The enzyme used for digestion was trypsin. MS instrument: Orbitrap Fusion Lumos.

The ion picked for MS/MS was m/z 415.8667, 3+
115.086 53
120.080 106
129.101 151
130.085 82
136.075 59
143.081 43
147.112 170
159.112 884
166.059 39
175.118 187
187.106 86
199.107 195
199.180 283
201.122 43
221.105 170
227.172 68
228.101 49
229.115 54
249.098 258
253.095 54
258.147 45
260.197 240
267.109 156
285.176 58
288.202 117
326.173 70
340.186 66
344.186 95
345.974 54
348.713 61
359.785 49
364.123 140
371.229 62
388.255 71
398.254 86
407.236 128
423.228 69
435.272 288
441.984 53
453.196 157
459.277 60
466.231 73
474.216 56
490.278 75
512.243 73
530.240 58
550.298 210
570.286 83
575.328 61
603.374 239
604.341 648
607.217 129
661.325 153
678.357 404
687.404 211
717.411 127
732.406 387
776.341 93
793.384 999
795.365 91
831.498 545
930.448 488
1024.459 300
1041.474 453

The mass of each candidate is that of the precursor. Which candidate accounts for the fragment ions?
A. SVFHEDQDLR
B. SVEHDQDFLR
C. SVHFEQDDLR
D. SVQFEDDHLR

SVEHDQDFLR, option B. Number of matched b and y ions: 4 for A, 9 for B, 4 for C and 4 for D.

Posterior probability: 99%
Ion assignments:
- 120.080: F immonium
- 159.112: a2
- 175.118: y1
- 187.106: b2
- 288.202: y2
- 435.272: y3
- 530.240: y8(2+)
- 550.298: y4
- 661.325: y5-NH3
- 678.357: y5
- 793.384: y6
- 930.448: y7
- 1041.474: y8-H2O